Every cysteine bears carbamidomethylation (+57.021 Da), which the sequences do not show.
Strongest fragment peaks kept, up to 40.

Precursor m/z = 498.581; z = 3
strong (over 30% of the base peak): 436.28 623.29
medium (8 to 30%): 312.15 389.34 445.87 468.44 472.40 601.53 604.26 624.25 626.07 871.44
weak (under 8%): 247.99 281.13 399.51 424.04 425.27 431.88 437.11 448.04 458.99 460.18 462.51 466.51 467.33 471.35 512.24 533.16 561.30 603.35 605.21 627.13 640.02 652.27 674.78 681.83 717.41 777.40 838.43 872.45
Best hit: HTQGAQPGLADQ(+0.98)AAK, 95%
PTMs: deamidation on Q12
Theoretical neutral mass: 1492.7270 Da
Intensity explained: 64%
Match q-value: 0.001
Observed mass: 1492.721 Da
Stretches of unproven order: H1-Q6, P7-G8, D11-Q12, A13-K15
Peak annotations: b6++ at 312.15, b8++ at 389.34, y9++ at 436.28, b9++ at 445.87, b10-H2O++ at 472.40, y5 at 533.16, b12++ at 603.35, y6 at 604.26, b6 at 623.29, b6 isotope at 624.25, y7 at 717.41, b8 at 777.40, y9 at 871.44

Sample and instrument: The study covers Mus musculus and Rattus norvegicus. Sample conditions: material: brain membrane fraction; treatment: affinity purification with anti-NRX1A; method: Orbitrap Elite, CID top10. The digest was prepared with trypsin. Fragmented using CID. Fragment masses are of low resolution, good to about 0.5 m/z.